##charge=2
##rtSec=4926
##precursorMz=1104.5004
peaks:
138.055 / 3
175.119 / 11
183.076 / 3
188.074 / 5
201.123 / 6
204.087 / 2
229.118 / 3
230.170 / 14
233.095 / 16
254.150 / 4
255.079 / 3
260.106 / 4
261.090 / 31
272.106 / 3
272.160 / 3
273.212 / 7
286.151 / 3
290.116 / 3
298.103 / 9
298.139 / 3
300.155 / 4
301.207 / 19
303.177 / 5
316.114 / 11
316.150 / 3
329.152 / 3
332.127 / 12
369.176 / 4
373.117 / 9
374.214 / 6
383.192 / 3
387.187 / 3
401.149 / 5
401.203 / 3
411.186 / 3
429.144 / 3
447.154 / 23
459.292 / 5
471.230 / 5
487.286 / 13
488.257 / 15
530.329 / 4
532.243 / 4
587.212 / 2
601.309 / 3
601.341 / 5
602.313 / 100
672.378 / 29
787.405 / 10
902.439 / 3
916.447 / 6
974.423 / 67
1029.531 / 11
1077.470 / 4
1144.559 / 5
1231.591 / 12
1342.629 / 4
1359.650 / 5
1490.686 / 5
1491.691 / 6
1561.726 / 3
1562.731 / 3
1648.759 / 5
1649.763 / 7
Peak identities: 175.119 (y1 +R); 303.177 (y2 +Q); 374.214 (y3 +A); 488.257 (y4 +N); 601.341 (y5 +I); 672.378 (y6 +A); 787.405 (y7 +D); 916.447 (y8 +E); 1029.531 (y9 +L); 1144.559 (y10 +D); 1231.591 (y11 +S); 1359.650 (y12 +Q); 1490.686 (y13 +M); 1561.726 (y14 +A); 1648.759 (y15 +S); 261.090 (b2 +ME); 332.127 (b3 +A); 447.154 (b4 +D); 286.151 (y2-NH3); 471.230 (y4-NH3); 1342.629 (y12-NH3); 429.144 (b4-H2O); 233.095 (a2); 254.150 (ISA-H2O internal); 272.106 (SAM-H2O internal); 272.160 (ISA internal); 290.116 (SAM internal); 298.103 (EAD-H2O internal); 298.139 (DIS-H2O internal); 300.155 (ADI internal); 316.114 (EAD internal); 316.150 (DIS internal); 387.187 (ADIS internal); 1491.691 (y13 iso1); 1562.731 (y14 iso1); 1649.763 (y15 iso1)
Putative IDs: {"MEADISAMQSDLEDAINAQR": 0.99}
Calculated mass: 2206.9834 Da | Explained intensity: 49% | Bonds covered: 18 of 19 | Neutral mass: 2206.986 Da | Order not shown by the fragments: M1-E2

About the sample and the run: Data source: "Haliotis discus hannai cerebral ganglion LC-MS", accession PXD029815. Species sampled: Haliotis discus hannai. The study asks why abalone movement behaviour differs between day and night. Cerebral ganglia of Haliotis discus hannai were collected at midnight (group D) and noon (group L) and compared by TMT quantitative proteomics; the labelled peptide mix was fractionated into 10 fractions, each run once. Digestion was done with trypsin. For these measurements the instrument was LTQ FT and fragmentation was done by HCD.